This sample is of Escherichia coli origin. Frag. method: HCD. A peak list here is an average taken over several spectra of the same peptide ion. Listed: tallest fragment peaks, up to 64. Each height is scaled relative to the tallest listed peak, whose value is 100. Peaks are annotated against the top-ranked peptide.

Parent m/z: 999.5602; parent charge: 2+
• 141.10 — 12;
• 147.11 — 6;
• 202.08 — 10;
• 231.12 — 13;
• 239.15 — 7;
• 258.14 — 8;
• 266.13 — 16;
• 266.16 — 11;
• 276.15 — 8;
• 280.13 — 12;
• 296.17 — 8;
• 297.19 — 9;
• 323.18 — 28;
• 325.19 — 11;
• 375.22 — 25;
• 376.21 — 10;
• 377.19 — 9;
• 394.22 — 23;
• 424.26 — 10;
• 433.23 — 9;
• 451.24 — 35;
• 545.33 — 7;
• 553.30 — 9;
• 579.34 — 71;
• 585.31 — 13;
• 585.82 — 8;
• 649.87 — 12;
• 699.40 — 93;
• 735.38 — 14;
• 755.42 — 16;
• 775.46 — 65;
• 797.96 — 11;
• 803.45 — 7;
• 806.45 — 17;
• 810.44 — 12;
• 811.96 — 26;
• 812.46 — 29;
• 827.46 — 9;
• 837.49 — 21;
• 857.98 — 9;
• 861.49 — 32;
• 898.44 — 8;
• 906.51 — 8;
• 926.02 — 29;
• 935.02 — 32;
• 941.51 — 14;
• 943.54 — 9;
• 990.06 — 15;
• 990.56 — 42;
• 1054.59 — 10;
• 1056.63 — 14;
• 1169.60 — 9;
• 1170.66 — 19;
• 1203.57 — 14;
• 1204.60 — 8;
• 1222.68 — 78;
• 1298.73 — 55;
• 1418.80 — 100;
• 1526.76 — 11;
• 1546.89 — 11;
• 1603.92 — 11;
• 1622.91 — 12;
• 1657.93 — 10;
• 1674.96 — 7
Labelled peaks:
ion	m/z
y1	147.11
y2	276.15
y3	375.22
y5	545.33
y7	699.40
y8	827.46
y9	941.51
y10	1054.59
y12	1222.68
y14	1418.80
y15	1546.89
y16	1674.96
y17++	906.51
b15++	812.46
y2-H2O	258.14
y8-NH3	810.44
y16-NH3	1657.93
b15-H2O++	803.45
a2	296.17
prec-H2O++	990.56
internal-PGGI	325.19
internal-HQK	394.22
internal-PGGIV	424.26
internal-PGGIVE	553.30
Top candidate: K[+58.0055]HQKPVPALNQPGGIVEK, very strong, 99%
Modifications: carboxymethylation on K1
Monoisotopic mass: 1997.1058 Da
Backbone bonds with an ion: 13 of 17
Organism: Escherichia coli